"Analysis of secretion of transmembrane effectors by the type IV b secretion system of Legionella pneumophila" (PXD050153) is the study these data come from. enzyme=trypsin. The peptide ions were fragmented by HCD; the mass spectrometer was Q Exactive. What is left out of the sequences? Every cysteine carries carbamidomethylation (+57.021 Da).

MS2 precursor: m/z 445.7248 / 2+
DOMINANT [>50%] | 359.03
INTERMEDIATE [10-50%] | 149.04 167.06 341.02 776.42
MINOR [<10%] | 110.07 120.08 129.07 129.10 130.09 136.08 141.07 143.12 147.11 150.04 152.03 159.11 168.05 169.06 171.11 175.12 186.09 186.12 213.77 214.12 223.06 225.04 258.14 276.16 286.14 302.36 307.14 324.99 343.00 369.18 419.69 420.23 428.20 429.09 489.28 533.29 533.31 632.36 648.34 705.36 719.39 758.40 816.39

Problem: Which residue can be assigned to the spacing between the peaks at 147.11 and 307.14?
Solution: Gap of 160.03 observed, consistent with residue mass 160.03 for cysteine (C) with carbamidomethylation.

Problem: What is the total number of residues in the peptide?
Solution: 8 residues.

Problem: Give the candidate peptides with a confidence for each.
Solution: GQGDLLCK
Est. probability: 99%
Alternatives: nothing close

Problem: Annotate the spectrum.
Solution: 129.10 (y1-H2O), 130.09 (y1-NH3), 147.11 (y1), 169.06 (b2-NH3), 186.09 (b2), 307.14 (y2), 420.23 (y3), 533.31 (y4), 648.34 (y5), 705.36 (y6), 816.39 (y7-NH3)

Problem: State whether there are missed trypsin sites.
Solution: No missed sites.